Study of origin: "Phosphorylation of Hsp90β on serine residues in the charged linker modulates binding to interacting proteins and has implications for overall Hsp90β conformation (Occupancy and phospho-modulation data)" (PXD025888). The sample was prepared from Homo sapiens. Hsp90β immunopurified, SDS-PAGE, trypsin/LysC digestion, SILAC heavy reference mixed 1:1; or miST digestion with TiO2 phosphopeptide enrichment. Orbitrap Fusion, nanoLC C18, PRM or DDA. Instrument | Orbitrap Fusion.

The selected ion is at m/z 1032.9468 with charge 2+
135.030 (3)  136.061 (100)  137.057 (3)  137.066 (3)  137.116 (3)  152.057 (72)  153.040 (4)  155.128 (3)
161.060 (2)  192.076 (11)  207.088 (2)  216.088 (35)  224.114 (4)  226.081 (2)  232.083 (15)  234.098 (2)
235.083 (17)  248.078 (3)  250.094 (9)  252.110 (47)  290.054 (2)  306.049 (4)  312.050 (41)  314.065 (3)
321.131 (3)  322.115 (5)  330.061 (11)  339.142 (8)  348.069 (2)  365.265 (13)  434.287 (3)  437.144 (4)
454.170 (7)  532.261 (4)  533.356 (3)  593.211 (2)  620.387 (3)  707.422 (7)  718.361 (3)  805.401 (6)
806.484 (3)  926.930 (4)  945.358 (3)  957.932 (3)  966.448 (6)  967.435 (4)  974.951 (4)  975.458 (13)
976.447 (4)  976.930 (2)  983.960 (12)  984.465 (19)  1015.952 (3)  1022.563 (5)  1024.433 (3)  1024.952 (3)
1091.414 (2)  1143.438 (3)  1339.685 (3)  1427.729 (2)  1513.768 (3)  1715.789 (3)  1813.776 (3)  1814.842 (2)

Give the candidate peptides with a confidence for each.
NHSDSSTSESEVSSVS(+79.97)PLK(+8.01)
Match probability: 99%

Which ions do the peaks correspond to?
155.13  y1
365.27  y3
532.26  y4
718.36  y6
805.40  y7
1813.78  y17
252.11  b2
339.14  b3
454.17  b4
945.36  b9
137.12  y1-H2O
434.29  y4-H3PO4
533.36  y5-H3PO4
620.39  y6-H3PO4
707.42  y7-H3PO4
806.48  y8-H3PO4
1022.56  y10-H3PO4
1339.69  y13-H3PO4
1513.77  y15-H3PO4
1715.79  y17-H3PO4
926.93  y18-H3PO4++
234.10  b2-H2O
235.08  b2-NH3
321.13  b3-H2O
322.12  b3-NH3
437.14  b4-NH3
1143.44  b11-H2O
224.11  a2
983.96  parent-H3PO4++
1024.43  parent-NH3++
984.47  parent-H3PO4++ isotope

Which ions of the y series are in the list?
y1, y3, y4, y6, y7 and y17.

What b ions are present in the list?
b2, b3, b4 and b9.